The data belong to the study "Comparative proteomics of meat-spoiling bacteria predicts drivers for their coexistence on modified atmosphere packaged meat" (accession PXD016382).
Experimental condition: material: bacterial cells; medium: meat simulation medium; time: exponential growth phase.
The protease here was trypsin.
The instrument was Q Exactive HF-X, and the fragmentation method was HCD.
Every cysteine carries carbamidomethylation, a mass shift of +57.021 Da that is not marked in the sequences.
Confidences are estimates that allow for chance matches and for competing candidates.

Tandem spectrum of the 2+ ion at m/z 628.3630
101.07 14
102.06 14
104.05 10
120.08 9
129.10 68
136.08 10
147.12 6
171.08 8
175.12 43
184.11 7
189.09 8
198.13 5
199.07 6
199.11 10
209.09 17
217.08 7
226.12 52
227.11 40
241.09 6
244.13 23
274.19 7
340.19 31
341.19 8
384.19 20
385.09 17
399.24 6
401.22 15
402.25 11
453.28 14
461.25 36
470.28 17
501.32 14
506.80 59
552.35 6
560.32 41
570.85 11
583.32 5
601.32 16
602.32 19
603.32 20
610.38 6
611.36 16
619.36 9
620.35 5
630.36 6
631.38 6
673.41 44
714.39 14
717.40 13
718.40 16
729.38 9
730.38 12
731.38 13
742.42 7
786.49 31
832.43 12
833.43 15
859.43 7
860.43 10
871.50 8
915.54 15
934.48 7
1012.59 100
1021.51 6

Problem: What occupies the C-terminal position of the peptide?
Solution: Arginine (R)

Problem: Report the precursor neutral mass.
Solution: In daltons, 1254.711, from (m/z − 1.00728) × 2.

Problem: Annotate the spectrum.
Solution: 1012.59 [y10]; 506.80 [y10^2]; 226.12 [b2-H2O]; 673.41 [y7]; 175.12 [y1]; 560.32 [y6]; 227.11 [b2-NH3]; 461.25 [y5]; 786.49 [y8]; 340.19 [b6-NH3^2]; 244.13 [b2]; 915.54 [y9]; 453.28 [internal PEII]; 102.06 [imm. E]; 570.85 [y11^2]; 619.36 [p-H2O^2]; 341.19 [b3]; 552.35 [internal PEIIV]; 583.32 [b5]

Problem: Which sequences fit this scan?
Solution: DKPEIIVGTAGR
Estimated confidence: very high, 99%
Could also be: none in contention

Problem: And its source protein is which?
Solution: DEAD/DEAH box helicase (MX635_03800, A0AAW8RD12, Carnobacterium divergens), residues 113 to 124 (not unique: other genes encoding it, 1).

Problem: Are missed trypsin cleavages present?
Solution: Missed sites: 0.

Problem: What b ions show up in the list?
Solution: b2, b3 and b5.

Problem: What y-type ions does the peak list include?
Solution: y1, y5, y6, y7, y8, y9, y10 and y11.